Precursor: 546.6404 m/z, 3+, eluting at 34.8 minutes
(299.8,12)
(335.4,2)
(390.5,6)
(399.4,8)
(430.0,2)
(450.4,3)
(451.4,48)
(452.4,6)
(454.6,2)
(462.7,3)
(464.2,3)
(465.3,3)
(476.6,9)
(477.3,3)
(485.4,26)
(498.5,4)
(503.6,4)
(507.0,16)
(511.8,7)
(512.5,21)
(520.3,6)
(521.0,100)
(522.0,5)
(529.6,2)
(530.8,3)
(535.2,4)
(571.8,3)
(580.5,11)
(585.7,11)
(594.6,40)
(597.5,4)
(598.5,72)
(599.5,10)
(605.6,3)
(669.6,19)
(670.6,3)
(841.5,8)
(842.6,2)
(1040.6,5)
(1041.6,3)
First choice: LYHDIAQQAFK(+304.21)
Probability correct: 99%
Modifications: a TMTpro tag on K11 | Molecular formula: C70[13C]7H117N17[15N]2O20 | Explained intensity: 80% | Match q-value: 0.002 | Protein match: Eukaryotic translation initiation factor 3 subunit A (EIF3A, Q14152) | Protein's organism: Homo sapiens | Measured neutral mass: 1636.899 Da | Order taken from the database: L1-Q7
Fragment assignments:
521.0 b9(2+)
598.5 y2
451.4 y1
594.6 b10(2+)
485.4 b8(2+)
669.6 y3
299.8 y2(2+)
580.5 y2-H2O
585.7 b10-H2O(2+) or b10-NH3(2+)
599.5 y2 13C
476.6 b8-H2O(2+)
841.5 b7
399.4 y4(2+)
511.8 b9-H2O(2+)
452.4 y1 13C
1040.6 b9
1041.6 b9 13C
670.6 y3 13C
842.6 b7 13C
335.4 y3(2+)

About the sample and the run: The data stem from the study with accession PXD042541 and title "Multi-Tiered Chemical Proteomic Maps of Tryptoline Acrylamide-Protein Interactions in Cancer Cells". Sample: Homo sapiens. Conditions of this sample: strain: Ramos; material: cells. Digested with trypsin. Fragmented by CID. The fragment scans are low resolution (about ±0.5 m/z).